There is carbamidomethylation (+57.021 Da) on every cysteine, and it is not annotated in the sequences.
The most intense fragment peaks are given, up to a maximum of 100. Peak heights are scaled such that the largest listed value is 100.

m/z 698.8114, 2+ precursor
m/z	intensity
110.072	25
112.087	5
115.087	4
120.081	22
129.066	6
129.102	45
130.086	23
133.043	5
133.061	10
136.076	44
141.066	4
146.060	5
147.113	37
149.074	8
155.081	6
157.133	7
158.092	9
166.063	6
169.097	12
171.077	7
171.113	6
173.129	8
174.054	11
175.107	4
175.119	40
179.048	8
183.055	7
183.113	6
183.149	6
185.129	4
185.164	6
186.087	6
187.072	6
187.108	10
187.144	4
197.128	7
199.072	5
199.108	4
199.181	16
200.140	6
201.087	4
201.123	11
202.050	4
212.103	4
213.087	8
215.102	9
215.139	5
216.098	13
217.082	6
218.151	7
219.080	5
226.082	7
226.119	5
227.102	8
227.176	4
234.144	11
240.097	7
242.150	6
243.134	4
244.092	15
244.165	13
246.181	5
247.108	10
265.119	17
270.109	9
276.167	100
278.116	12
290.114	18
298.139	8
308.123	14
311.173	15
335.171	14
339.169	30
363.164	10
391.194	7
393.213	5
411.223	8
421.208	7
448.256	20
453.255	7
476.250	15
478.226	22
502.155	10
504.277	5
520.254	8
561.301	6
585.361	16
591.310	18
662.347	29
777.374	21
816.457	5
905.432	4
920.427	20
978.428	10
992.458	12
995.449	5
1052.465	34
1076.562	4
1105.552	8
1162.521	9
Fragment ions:
175.119 → y1 +R
504.277 → y4 +DTL
561.301 → y5 +G
905.432 → y9
992.458 → y10 +S
1105.552 → y11 +L
158.092 → y1-NH3
112.087 → imm R-NH3
133.043 → imm C(cam)
Putative IDs:
  MCLSSAADGDTLR: 0.90
PTMs: only the fixed ones | Molecular formula: C54H93N17O22S2 | Calculated monoisotopic mass: 1395.6122 Da | Precursor error: -2.9 ppm | Bond coverage: 6 of 12 | Precursor neutral mass: 1395.608 Da | Order taken from the database: M1-C2, S5-D8, D10-L12

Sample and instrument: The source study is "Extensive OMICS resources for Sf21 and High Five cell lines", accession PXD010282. Species in the dataset: Spodoptera frugiperda and Trichoplusia ni. Experimental condition: strain: Sf21; material: cells; extract: tryptic peptides, high pH reversed-phase prefractionated; method: MaxQuant Andromeda peak list, HCD FTMS. The digest was prepared with trypsin. Charge deconvolution was applied to those fragments whose charge was readable.